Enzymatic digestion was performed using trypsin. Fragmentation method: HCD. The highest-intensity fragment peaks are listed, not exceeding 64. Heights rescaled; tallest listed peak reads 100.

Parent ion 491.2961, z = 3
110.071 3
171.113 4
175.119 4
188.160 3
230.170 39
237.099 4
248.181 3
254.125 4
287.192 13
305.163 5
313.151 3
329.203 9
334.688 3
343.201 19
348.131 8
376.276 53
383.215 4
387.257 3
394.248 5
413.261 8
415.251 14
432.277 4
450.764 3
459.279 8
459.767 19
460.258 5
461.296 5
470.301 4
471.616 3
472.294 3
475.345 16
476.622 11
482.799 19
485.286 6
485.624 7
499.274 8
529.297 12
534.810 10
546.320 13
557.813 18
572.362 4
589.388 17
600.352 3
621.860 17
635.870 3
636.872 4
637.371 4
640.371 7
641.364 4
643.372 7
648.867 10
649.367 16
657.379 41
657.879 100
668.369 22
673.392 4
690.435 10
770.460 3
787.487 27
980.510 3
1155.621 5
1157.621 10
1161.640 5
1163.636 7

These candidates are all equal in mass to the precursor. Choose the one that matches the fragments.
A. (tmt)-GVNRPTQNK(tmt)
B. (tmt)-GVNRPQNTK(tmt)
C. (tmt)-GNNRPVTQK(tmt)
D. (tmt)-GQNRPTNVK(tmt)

D.

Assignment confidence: confident, 99%
Assigned peaks:
  376.276 y(1)
  230.170 whole tag
  787.487 y(5)
  668.369 b(4)-NH3
  343.201 b(4)++
  589.388 y(3)
  475.345 y(2)
  415.251 b(2)
  287.192 b(1)
  529.297 b(3)
  690.435 y(4)
  499.274 b(7)++
  485.624 p-NH3+++
  394.248 y(5)++
  383.215 b(5)-NH3++
  572.362 y(3)-NH3
  387.257 a(2)
  313.151 int(PTN)
  770.460 y(5)-NH3
  334.688 b(4)-NH3++
  980.510 b(7)-NH3
  472.294 y(6)++